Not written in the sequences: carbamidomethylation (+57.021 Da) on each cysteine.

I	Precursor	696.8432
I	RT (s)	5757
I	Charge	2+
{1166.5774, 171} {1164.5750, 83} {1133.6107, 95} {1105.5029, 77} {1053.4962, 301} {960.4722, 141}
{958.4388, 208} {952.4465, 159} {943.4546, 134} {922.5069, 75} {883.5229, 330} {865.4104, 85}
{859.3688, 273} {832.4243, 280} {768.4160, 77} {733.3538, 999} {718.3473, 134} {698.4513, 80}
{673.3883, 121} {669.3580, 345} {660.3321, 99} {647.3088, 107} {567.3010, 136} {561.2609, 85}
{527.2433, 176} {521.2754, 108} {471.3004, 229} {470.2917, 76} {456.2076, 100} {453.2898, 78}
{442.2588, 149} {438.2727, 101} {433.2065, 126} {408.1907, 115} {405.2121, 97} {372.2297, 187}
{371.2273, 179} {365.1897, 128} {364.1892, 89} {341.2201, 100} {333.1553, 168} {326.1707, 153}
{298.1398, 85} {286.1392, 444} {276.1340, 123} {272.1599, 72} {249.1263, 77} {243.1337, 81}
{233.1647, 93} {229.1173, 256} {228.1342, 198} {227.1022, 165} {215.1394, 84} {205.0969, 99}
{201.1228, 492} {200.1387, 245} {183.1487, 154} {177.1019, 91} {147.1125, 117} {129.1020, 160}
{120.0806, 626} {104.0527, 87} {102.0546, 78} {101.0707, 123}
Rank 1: DLGFQVPDINM(ox)K (99%)
Formula: C61H97N15O20S; Theoretical neutral mass: 1391.6755 Da; Precursor error: -2.6 ppm; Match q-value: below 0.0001; Precursor neutral mass: 1391.672 Da; Stretches of unproven order: D1-L2, P7-D8, N10-M11
Labelled peaks: Q immonium (101.0707) | M immonium (104.0527) | F immonium (120.0806) | y1-H2O+ (129.1020) | y1+ (147.1125) | a2+ (201.1228) | b2+ (229.1173) | b3+ (286.1392) | PDI internal (326.1707) | GFQ internal (333.1553) | a4+ (405.2121) | y3+ (408.1907) | b4+ (433.2065) | y4+ (521.2754) | b5+ (561.2609) | b6+ (660.3321) | y6-CH4SO+ (669.3580) | y6+ (733.3538) | y7+ (832.4243) | y8-NH3+ (943.4546) | y8+ (960.4722) | y10+ (1164.5750)
Probable second peptide in the scan: MNVRDNEVFTPIDLINAK, 3+, precursor 697.03. Ions: y6+ (673.3883) | b7+ (859.3688) | y8+ (883.5229) | b8+ (958.4388) | b9+ (1105.5029)

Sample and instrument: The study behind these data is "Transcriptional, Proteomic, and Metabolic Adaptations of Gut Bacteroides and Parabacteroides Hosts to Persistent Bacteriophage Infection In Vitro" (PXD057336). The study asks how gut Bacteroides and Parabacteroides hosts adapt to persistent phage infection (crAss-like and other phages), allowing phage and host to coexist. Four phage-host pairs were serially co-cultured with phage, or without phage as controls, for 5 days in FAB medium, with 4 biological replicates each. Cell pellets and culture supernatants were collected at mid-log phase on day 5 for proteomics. Proteins were proteolysed with trypsin. Measured on Orbitrap Exploris 480 (HCD).